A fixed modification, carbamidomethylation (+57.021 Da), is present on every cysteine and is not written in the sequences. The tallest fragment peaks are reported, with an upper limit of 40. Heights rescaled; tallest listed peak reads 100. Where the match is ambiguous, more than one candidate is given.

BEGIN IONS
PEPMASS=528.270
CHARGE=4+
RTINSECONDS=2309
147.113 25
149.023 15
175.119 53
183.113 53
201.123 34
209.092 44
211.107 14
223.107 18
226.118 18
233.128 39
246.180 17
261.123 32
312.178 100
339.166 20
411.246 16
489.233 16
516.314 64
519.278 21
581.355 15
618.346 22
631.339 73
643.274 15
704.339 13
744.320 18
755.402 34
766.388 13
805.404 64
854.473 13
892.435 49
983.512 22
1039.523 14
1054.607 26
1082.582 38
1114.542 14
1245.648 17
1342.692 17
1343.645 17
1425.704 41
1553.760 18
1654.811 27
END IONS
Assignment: EVQVTQTERPVVTSEDHR
Posterior probability: 90%
Share of listed intensity explained: 30%
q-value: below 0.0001
Organism: Schistosoma mansoni
Residues the ladder does not order: E1-V4, T7-R9, P10-V12, S14-D16
Peak assignments:
175.119 → y1
312.178 → y2
643.274 → y5
744.320 → y6
1039.523 → y9
1425.704 → y12
1553.760 → y13
1654.811 → y14
211.107 → b2-H2O
339.166 → b3-H2O
201.123 → a2
Apparently also in the isolation window: NKPYVEVHVGSEVK [z=3] - y1 147.113, y2 246.180, y5 519.278, y6 618.346, y7 755.402, y8 854.473, y9 983.512, y10 1082.582, y11 1245.648, y12 1342.692

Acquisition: Material from Schistosoma mansoni was analysed. Experimental condition: material: male head; time: adult, 45 days after mouse infection; sex: male. Proteins were subjected to digestion with trypsin.